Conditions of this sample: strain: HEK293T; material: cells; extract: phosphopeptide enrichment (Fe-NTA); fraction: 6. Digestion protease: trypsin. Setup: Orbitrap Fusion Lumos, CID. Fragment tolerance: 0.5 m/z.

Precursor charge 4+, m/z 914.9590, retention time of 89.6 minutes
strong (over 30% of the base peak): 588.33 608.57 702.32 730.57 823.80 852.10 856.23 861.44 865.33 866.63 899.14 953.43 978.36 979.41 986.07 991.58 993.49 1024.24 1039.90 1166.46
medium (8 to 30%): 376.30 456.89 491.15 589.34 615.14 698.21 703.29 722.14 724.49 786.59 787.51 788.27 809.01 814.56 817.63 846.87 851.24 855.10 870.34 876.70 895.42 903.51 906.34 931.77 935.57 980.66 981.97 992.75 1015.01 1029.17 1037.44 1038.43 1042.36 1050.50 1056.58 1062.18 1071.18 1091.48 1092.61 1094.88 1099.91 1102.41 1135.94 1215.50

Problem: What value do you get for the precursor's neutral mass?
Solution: 3655.807 Da, which is the difference m/z − 1.00728 multiplied by 4.

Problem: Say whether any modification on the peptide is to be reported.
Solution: Yes; a TMT 6/10/11-plex tag on the N-terminus, a TMT 6/10/11-plex tag on K2, phosphorylation on S12 and a TMT 6/10/11-plex tag on K25.

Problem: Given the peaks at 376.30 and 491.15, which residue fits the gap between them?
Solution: Gap of 114.85 observed, consistent with residue mass 115.03 for aspartate (D).

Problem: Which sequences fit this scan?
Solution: (tmt)-VK(tmt)PESTDEDLES(ph)VDAFQHLIYNPDK(tmt) (confidence 0.98)

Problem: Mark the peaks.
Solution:
m/z 376.30: y1
m/z 456.89: b4 2+
m/z 491.15: y2
m/z 588.33: y3
m/z 589.34: y3 isotope
m/z 608.57: b7 2+
m/z 702.32: y4
m/z 703.29: y4 isotope
m/z 730.57: b9 2+
m/z 856.23: b18 3+
m/z 865.33: y5
m/z 895.42: b4-NH3 or y13 2+
m/z 978.36: y6 or y14 2+
m/z 986.07: b21 3+
m/z 1091.48: y7
m/z 1099.91: y16 2+
m/z 1166.46: b17-H3PO4 2+
m/z 1215.50: b7 or b17 2+

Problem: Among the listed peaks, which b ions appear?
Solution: b4, b7, b9, b18 and b21.

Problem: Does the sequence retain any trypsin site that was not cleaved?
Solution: Missed cleavages: none.

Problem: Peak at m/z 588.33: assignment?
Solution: The ion y3 gives the peak at m/z 588.33; it corresponds to the last 3 residues (PDK), charge 1+.